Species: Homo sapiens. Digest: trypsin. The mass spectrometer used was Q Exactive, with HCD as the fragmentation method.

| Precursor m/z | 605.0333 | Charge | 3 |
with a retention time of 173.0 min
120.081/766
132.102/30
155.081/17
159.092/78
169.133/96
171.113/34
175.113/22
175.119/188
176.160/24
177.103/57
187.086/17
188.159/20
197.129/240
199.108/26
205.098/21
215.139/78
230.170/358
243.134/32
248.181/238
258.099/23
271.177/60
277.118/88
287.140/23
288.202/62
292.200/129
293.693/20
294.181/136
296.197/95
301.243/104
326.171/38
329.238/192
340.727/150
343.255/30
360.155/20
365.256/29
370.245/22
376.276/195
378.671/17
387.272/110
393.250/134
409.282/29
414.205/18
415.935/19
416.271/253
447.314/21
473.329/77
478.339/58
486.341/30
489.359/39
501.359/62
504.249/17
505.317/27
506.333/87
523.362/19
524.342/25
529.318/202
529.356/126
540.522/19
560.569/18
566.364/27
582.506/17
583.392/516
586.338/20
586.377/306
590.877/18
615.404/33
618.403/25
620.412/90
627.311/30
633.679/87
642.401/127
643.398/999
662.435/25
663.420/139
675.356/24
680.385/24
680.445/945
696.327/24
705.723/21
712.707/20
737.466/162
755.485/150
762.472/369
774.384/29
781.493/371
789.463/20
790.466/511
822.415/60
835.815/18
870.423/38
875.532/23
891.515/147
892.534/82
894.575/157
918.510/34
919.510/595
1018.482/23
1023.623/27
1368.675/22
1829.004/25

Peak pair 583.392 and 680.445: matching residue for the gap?
The distance between the peaks is 97.053, which fits the residue mass of proline (P), 97.053.

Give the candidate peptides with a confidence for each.
[TMT6plex]-VSLGGFEITPPVVLR
Match confidence: 0.99

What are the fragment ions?
120.081 [immonium F], 169.133 [PV-CO internal], 171.113 [LG internal], 175.119 [y1], 177.103 [GF-CO internal], 197.129 [PV internal], 199.108 [TP internal], 205.098 [GF internal], 215.139 [IT internal], 230.170 [tag ion], 243.134 [EI internal], 271.177 [y2-NH3], 277.118 [FE internal], 288.202 [y2], 292.200 [y5++], 294.181 [PPV internal], 296.197 [PVV internal], 301.243 [a1], 329.238 [b1], 340.727 [y6++], 370.245 [y3-NH3], 387.272 [y3], 393.250 [PPVV internal], 409.282 [PVVL internal], 416.271 [b2], 486.341 [y4], 501.359 [a3], 506.333 [PPVVL internal], 529.356 [b3], 566.364 [y5-NH3], 583.392 [y5], 586.377 [b4], 615.404 [a5], 643.398 [b5], 663.420 [y6-NH3], 680.445 [y6], 762.472 [a6], 781.493 [y7], 790.466 [b6], 891.515 [a7], 894.575 [y8], 919.510 [b7], 1023.623 [y9]

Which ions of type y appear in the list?
y1, y2, y3, y4, y5, y6, y7, y8 and y9.

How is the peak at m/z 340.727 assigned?
The ion at m/z 340.727 is y6++, corresponding to the last 6 residues (PPVVLR), charge 2+.

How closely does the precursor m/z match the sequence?
The theoretical m/z is 605.0310, which gives an error of +3.8 ppm.